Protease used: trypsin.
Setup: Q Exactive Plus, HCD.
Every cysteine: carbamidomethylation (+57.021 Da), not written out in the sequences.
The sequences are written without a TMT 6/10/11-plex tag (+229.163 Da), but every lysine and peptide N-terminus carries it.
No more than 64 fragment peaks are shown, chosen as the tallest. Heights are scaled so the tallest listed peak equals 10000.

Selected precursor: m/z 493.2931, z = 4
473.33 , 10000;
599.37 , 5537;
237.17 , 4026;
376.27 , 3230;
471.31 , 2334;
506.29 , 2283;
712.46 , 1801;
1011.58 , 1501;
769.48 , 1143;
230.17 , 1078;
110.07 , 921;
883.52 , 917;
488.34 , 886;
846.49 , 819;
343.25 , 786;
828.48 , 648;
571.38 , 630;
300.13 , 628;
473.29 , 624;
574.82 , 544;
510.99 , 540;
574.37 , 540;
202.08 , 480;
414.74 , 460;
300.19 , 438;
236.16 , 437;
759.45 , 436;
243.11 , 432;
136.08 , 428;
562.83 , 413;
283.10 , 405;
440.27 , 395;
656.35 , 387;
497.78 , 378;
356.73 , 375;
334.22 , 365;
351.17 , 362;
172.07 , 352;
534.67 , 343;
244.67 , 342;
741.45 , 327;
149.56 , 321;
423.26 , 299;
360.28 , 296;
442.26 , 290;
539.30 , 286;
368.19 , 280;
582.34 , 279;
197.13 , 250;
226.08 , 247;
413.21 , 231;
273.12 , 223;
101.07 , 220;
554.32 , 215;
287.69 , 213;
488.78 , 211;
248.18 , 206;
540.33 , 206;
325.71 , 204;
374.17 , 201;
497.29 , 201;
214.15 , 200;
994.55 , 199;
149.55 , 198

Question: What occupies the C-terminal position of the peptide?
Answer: Residue: lysine (K).

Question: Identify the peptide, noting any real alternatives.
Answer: LQQIGNQISGGATPK
Confidence: 90%
Could also be: none

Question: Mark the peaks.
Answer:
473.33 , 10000 y2;
599.37 , 5537 b3;
237.17 , 4026 y2++;
376.27 , 3230 y1;
471.31 , 2334 b2;
506.29 , 2283 unknown;
712.46 , 1801 b4;
1011.58 , 1501 b7;
769.48 , 1143 b5;
230.17 , 1078 intact tag;
110.07 , 921 unknown;
883.52 , 917 b6;
488.34 , 886 unknown;
846.49 , 819 y7;
343.25 , 786 b1;
828.48 , 648 y7-H2O;
571.38 , 630 a3;
300.13 , 628 int. GNQ;
473.29 , 624 unknown;
574.82 , 544 unknown;
510.99 , 540 unknown;
574.37 , 540 y3;
202.08 , 480 int. SGG;
414.74 , 460 y7-H2O++;
300.19 , 438 unknown;
236.16 , 437 unknown;
759.45 , 436 y6;
243.11 , 432 int. NQ;
136.08 , 428 unknown;
562.83 , 413 unknown;
283.10 , 405 unknown;
440.27 , 395 unknown;
656.35 , 387 unknown;
497.78 , 378 unknown;
356.73 , 375 unknown;
334.22 , 365 unknown;
351.17 , 362 unknown;
172.07 , 352 int. GN;
534.67 , 343 unknown;
244.67 , 342 unknown;
741.45 , 327 y6-H2O;
149.56 , 321 unknown;
423.26 , 299 unknown;
360.28 , 296 unknown;
442.26 , 290 unknown;
539.30 , 286 unknown;
368.19 , 280 unknown;
582.34 , 279 b3-NH3;
197.13 , 250 unknown;
226.08 , 247 unknown;
413.21 , 231 int. QIGN;
273.12 , 223 int. SGGA;
101.07 , 220 imm. Q;
554.32 , 215 unknown;
287.69 , 213 y3++;
488.78 , 211 unknown;
248.18 , 206 unknown;
540.33 , 206 unknown;
325.71 , 204 unknown;
374.17 , 201 unknown;
497.29 , 201 unknown;
214.15 , 200 unknown;
994.55 , 199 b7-NH3;
149.55 , 198 unknown

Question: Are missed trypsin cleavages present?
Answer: None were missed.

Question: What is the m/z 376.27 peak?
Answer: That peak, m/z 376.27, is y1: the last residue (K), charge 1+.

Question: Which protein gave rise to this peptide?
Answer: acetyl-CoA C-acyltransferase (CTHT_0042470, G0SAJ1, Chaetomium thermophilum), residues 7 to 21.

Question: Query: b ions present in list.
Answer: b1, b2, b3, b4, b5, b6 and b7.